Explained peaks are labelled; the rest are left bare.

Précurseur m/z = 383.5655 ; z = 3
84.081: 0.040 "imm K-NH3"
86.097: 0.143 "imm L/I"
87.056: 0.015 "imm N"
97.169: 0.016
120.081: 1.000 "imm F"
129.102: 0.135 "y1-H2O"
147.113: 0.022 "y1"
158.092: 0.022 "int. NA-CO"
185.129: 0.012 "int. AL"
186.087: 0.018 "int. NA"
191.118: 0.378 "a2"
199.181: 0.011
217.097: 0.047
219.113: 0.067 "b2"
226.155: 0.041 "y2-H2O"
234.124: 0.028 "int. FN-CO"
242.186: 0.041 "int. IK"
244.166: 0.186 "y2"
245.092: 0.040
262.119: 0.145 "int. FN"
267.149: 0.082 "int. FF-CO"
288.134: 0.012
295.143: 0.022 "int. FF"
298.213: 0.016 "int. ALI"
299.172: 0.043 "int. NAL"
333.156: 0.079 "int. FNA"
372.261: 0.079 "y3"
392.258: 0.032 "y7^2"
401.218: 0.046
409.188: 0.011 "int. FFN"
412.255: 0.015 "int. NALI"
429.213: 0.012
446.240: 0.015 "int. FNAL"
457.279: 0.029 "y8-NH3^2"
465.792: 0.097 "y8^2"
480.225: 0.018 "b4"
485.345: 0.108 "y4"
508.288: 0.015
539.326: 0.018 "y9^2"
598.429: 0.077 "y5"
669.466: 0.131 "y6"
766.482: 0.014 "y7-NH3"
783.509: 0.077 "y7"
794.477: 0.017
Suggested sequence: AFFNALIKPK
Confidence in the match: very high, 99%
Calculated mass: 1147.6754 Da
Precursor mass error: -0.6 ppm
Explained intensity: 94%
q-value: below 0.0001
Protein's organism: Drosophila melanogaster
Measured neutral mass: 1147.675 Da
Order not shown by the fragments: none

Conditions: Source organism: Drosophila melanogaster. The sample: strain: S2R+; material: cells; genotype: control knockdown (lacZ dsRNA). Peptides were produced with trypsin as the protease. Mass spectrometer: Q Exactive Plus. Fragmentation method: HCD.